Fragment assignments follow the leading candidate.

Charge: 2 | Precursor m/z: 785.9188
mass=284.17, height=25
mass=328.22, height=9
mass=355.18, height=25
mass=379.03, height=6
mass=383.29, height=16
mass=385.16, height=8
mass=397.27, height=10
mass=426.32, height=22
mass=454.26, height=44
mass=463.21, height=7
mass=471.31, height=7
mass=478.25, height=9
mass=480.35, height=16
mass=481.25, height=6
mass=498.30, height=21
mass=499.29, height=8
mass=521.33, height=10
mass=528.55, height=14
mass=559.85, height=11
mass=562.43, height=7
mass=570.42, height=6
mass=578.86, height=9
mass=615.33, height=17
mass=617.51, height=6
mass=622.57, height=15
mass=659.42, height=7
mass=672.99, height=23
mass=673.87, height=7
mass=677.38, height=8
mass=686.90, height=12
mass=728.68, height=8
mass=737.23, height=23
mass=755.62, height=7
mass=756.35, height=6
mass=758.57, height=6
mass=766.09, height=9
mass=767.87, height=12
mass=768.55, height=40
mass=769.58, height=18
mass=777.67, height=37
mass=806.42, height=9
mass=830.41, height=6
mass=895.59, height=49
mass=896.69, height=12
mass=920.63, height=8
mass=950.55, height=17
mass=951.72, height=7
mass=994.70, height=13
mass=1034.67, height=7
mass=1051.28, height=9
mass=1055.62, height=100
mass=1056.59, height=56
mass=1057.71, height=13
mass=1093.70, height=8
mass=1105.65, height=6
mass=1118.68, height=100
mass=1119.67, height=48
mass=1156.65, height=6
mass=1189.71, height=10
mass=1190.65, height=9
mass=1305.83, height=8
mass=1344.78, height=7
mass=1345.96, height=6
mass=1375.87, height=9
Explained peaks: 328.22 [b3+], 397.27 [b4-H2O+], 478.25 [y4+], 498.30 [b5-H2O+], 499.29 [b5-H2O+ isotope], 528.55 [y9++], 578.86 [y10++], 615.33 [y5+], 622.57 [y11++], 672.99 [y12++], 1055.62 [y9+], 1056.59 [y9+ isotope], 1093.70 [b10+], 1156.65 [y10+], 1344.78 [y12+], 1345.96 [y12+ isotope]
Candidate peptides:
1. LITSTPETLHATMR (confidence 0.99)
Modifications: none
Calculated mass: 1569.8185 Da
Mass error: +2.9 ppm
Intensity explained: 29%
Cleavages seen: 6 of 13
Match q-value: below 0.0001
Neutral mass: 1569.823 Da
Residues whose order the peaks leave open: P6-L9, A11-R14

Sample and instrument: The sample was sourced from Cutibacterium granulosum DSM 20700. Enzyme: trypsin. MS/MS on Orbitrap Fusion Lumos, fragmentation by CID. Fragments were measured at unit resolution, so match them within 0.5 m/z.